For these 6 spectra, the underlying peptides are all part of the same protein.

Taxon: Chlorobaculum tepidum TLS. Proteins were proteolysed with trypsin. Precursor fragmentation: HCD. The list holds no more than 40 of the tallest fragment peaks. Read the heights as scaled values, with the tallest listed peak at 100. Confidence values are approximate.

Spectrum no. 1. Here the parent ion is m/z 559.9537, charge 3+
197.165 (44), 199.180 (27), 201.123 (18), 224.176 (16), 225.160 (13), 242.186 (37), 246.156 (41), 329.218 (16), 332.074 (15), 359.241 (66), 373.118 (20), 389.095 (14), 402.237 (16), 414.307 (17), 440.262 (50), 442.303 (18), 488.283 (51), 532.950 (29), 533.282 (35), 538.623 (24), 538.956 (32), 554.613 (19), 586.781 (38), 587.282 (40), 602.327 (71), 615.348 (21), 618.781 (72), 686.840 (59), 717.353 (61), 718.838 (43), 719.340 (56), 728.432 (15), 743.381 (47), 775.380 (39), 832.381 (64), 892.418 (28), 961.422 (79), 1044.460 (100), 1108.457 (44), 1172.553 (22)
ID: KLSIKM(ox)EDDNEIAR
Probability: 0.99
Not ruled out: none close
Fragment matches: 201.123 is internal-LS, 224.176 is b2-H2O, 225.160 is b2-NH3, 242.186 is b2, 246.156 is y2, 329.218 is b3, 359.241 is y3, 414.307 is a4, 442.303 is b4, 488.283 is y4, 538.623 is precursor-CH4SO+++, 538.956 is precursor-CH4SO+++ M+1, 586.781 is b10-H2O++, 587.282 is b10-NH3++, 602.327 is y5, 618.781 is y10++, 686.840 is y12-CH4SO++, 717.353 is y6, 718.838 is y12++, 719.340 is y12++ M+1, 743.381 is y13-CH4SO++, 775.380 is y13++, 832.381 is y7, 961.422 is y8, 1044.460 is y9-CH4SO, 1108.457 is y9, 1172.553 is b10-H2O

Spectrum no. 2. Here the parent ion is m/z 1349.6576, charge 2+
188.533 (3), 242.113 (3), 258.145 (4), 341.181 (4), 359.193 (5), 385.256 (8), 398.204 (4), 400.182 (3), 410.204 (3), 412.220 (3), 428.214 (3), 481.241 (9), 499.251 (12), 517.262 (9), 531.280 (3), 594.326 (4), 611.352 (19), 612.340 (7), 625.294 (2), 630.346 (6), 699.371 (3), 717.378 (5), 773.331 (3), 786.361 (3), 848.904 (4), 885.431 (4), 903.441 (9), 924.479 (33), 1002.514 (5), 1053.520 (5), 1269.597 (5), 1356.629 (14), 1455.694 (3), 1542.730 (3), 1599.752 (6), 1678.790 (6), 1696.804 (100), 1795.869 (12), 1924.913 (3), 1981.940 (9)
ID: SAVTSALSGEVPGSVSSEEPSEPEPLR
Probability: 0.99
Not ruled out: none close
Fragment matches: 242.113 is internal-PGS, 258.145 is b3, 341.181 is b4-H2O, 359.193 is b4, 385.256 is y3, 428.214 is b5-H2O, 499.251 is b6-H2O, 517.262 is b6, 594.326 is y5-NH3, 611.352 is y5, 612.340 is b7-H2O, 630.346 is b7, 699.371 is b8-H2O, 717.378 is b8, 848.904 is y16++, 885.431 is b10-H2O, 903.441 is b10, 924.479 is y8, 1002.514 is b11, 1053.520 is y9, 1269.597 is y11, 1356.629 is y12, 1455.694 is y13, 1542.730 is y14, 1599.752 is y15, 1678.790 is y16-H2O, 1696.804 is y16, 1795.869 is y17, 1924.913 is y18, 1981.940 is y19

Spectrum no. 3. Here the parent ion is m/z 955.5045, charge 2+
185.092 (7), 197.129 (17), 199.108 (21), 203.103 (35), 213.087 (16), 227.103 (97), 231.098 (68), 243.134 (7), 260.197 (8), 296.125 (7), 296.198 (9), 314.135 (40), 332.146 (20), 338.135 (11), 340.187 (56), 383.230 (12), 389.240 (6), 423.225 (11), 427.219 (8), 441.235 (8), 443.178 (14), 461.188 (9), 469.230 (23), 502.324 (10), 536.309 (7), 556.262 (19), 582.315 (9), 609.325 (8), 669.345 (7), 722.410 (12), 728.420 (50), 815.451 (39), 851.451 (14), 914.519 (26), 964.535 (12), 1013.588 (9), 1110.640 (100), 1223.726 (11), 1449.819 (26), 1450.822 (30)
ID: TETEPELPVVSPELEIK
Probability: 0.99
Not ruled out: none close
Fragment matches: 185.092 is internal-SP, 197.129 is internal-PV, 199.108 is internal-EP-CO, 203.103 is a2, 213.087 is b2-H2O, 227.103 is internal-EP, 231.098 is b2, 243.134 is internal-EL, 260.197 is y2, 296.198 is internal-PVV, 314.135 is b3-H2O, 332.146 is b3, 340.187 is internal-PEL, 383.230 is internal-PVVS, 389.240 is y3, 427.219 is internal-SPEL, 443.178 is b4-H2O, 461.188 is b4, 469.230 is internal-EPEL, 502.324 is y4, 536.309 is internal-PELPV, 582.315 is internal-PELEI, 609.325 is internal-PVVSPE, 728.420 is y6, 815.451 is y7, 914.519 is y8, 1013.588 is y9, 1110.640 is y10, 1223.726 is y11, 1449.819 is y13, 1450.822 is y13 M+1

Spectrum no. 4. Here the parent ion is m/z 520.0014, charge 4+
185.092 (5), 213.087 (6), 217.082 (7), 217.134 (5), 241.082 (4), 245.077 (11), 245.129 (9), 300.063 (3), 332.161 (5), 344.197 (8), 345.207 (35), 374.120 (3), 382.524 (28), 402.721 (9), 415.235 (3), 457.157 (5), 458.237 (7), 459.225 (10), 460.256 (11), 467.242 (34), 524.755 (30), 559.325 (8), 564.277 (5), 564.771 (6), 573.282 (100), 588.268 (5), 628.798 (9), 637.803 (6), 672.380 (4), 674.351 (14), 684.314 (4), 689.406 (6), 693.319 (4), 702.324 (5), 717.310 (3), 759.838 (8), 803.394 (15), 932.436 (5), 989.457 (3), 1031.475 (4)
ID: KSPFVDEEPDEDGSTIRR
Probability: 0.99
Not ruled out: none close
Fragment matches: 185.092 is internal-SP, 213.087 is internal-PD, 217.082 is internal-DE-CO, 217.134 is internal-PF-CO, 245.077 is internal-DE, 245.129 is internal-PF, 332.161 is internal-SPF, 344.197 is internal-PFV, 345.207 is y6++, 374.120 is internal-DEE, 382.524 is y10+++, 402.721 is y7++, 457.157 is internal-PDED, 458.237 is y8-H2O++, 459.225 is internal-PFVD, 460.256 is b4, 467.242 is y8++, 524.755 is y9++, 559.325 is b5, 564.277 is y10-H2O++, 564.771 is y10-NH3++, 573.282 is y10++, 588.268 is internal-PFVDE, 628.798 is y11-H2O++, 637.803 is y11++, 672.380 is y6-NH3, 674.351 is b6, 689.406 is y6, 693.319 is y12-H2O++, 702.324 is y12++, 717.310 is internal-PFVDEE, 759.838 is y13++, 803.394 is b7, 932.436 is b8, 1031.475 is y9-NH3

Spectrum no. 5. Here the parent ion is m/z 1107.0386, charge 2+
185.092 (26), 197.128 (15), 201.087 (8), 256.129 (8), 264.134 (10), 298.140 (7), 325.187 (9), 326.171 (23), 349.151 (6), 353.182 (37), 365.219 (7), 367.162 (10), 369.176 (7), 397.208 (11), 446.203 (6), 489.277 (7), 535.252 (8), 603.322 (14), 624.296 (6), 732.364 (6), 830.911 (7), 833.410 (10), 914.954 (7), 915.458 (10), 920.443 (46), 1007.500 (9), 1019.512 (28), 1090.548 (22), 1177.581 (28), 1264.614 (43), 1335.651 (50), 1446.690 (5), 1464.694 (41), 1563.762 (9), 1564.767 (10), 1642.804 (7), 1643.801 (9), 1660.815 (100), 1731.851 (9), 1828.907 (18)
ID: EAPSPAPVEASSAVSTENGSGIR
Probability: 0.99
Not ruled out: none close
Fragment matches: 185.092 is internal-PS, 197.128 is internal-PV, 201.087 is b2, 256.129 is internal-APS, 298.140 is b3, 326.171 is internal-PVE, 353.182 is internal-APSP, 365.219 is internal-PAPV, 367.162 is b4-H2O, 397.208 is internal-APVE, 489.277 is y5, 535.252 is b6-H2O, 603.322 is y6, 624.296 is y13-NH3++, 732.364 is y7, 830.911 is y17++, 833.410 is y8, 914.954 is y19++, 915.458 is y19++ M+1, 920.443 is y9, 1019.512 is y10, 1090.548 is y11, 1177.581 is y12, 1264.614 is y13, 1335.651 is y14, 1446.690 is y15-H2O, 1464.694 is y15, 1563.762 is y16, 1564.767 is y16 M+1, 1642.804 is y17-H2O, 1643.801 is y17-NH3, 1660.815 is y17, 1731.851 is y18, 1828.907 is y19

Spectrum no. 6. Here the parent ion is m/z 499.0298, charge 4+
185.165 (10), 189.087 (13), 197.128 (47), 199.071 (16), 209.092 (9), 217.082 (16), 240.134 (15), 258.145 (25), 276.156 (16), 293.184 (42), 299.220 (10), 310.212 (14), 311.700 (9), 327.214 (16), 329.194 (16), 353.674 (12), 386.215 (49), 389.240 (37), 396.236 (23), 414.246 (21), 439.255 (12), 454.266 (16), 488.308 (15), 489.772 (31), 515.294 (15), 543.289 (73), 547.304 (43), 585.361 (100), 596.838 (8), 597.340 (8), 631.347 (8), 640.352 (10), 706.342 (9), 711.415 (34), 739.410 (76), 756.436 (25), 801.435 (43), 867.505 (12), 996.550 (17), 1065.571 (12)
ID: RAVSEPVKEPVSEPVIEK
Probability: 0.99
Not ruled out: none close
Fragment matches: 189.087 is internal-SE-CO, 197.128 is internal-PV, 199.071 is internal-SE-H2O, 217.082 is internal-SE, 258.145 is y2-H2O, 276.156 is y2, 293.184 is y5++, 299.220 is a3, 310.212 is internal-PVI, 327.214 is b3, 389.240 is y3, 396.236 is b4-H2O, 414.246 is b4, 439.255 is internal-EPVI, 454.266 is internal-EPVK, 488.308 is y4, 489.772 is b9-H2O++, 515.294 is a5, 543.289 is b5, 547.304 is b10++, 585.361 is y5, 596.838 is b11++, 597.340 is b11++ M+1, 631.347 is b12-H2O++, 711.415 is a7, 739.410 is b7, 801.435 is y7, 867.505 is b8, 996.550 is b9

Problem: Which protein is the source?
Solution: Uncharacterized protein (CT1940, Q8KB51).

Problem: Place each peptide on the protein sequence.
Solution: KSPFVDEEPDEDGSTIRR (355-372), KLSIKMEDDNEIAR (426-439), EAPSPAPVEASSAVSTENGSGIR (450-472), SAVTSALSGEVPGSVSSEEPSEPEPLR (503-529), TETEPELPVVSPELEIK (563-579), RAVSEPVKEPVSEPVIEK (643-660).

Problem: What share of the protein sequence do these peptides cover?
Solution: Sequence coverage is 17% (117 of 680 residues).